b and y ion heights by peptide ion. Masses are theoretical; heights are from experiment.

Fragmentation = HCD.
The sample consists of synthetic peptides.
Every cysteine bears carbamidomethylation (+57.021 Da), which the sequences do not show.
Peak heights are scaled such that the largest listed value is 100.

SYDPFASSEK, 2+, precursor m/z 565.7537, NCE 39
147.1128 32 y1
251.1026 58 b2
276.1554 19 y2
363.1874 44 y3
366.1296 14 b3
383.1925 17 y7++
450.2195 78 y4
521.2566 84 y5
668.3250 57 y6
765.3777 100 y7
880.4047 18 y8

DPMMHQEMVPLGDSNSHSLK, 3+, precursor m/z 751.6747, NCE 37
147.1128 20 y1
213.0870 16 b2
260.1969 6 y2
344.1275 17 b3
347.2289 22 y3
435.1677 32 b7++
472.7253 6 y9++
475.1679 7 b4
484.2878 26 y4
500.6879 15 b8++
571.3198 19 y5
577.7936 26 y11++
612.2269 28 b5
685.3628 9 y6
740.2855 37 b6
772.3948 31 y7
869.3281 97 b7
887.4218 17 y8
944.4432 100 y9
1000.3685 69 b8
1057.5272 36 y10
1099.4369 33 b9
1154.5801 71 y11

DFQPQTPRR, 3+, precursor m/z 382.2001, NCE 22
175.1190 2 y1
263.1026 7 b2
265.1639 2 y4++
329.1932 1 y5++
377.7196 100 y6++
391.1612 2 b3
441.7488 38 y7++
515.2831 1 y8++

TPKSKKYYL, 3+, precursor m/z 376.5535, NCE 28
132.1019 34 y1
199.1077 4 b2
295.1652 10 y2
327.2027 2 b3
335.7159 2 b6++
357.7129 3 y5++
401.2289 2 y6++
417.2476 8 b7++
465.2764 18 y7++
498.7793 18 b8++
513.8027 100 y8++
542.3297 2 b5
586.3235 6 y4
714.4185 5 y5
801.4505 20 y6
833.4880 2 b7
929.5455 8 y7

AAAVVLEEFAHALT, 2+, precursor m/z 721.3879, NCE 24
120.0655 8 y1
143.0815 12 b2
214.1186 52 b3
233.1496 9 y2
304.1867 1 y3
313.1870 96 b4
412.2554 67 b5
441.2456 18 y4
512.2827 13 y5
515.7639 1 y9++
525.3395 30 b6
565.2980 3 y10++
569.7982 100 b11++
605.3168 63 b12++
614.8323 3 y11++
654.3821 13 b7
659.3511 16 y6
661.8588 9 b13++
783.4247 11 b8
788.3937 20 y7
917.4363 45 y8
930.4931 8 b9
1001.5302 6 b10
1030.5204 70 y9
1129.5887 60 y10
1138.5891 9 b11
1209.6262 74 b12
1228.6572 9 y11
1299.6943 4 y12
1322.7103 10 b13

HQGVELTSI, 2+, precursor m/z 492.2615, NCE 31
110.0706 28 imm H
132.1019 75 y1
219.1339 95 y2
266.1248 36 b2
276.1323 6 b5++
323.1462 11 b3
383.1981 8 b7++
422.2146 40 b4
551.2573 100 b5
664.3413 77 b6
765.3890 23 b7
852.4210 18 b8

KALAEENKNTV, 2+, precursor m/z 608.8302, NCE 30
200.1394 18 b2
219.1339 49 y2
313.2234 37 b3
384.2605 39 b4
442.7455 14 b8++
499.7669 35 b9++
513.3031 23 b5
550.2908 100 b10++
575.3148 18 y5
642.3457 25 b6
704.3574 21 y6
756.3887 33 b7
833.4000 19 y7
884.4836 68 b8
904.4371 51 y8
998.5266 21 b9
1017.5211 49 y9
1088.5582 30 y10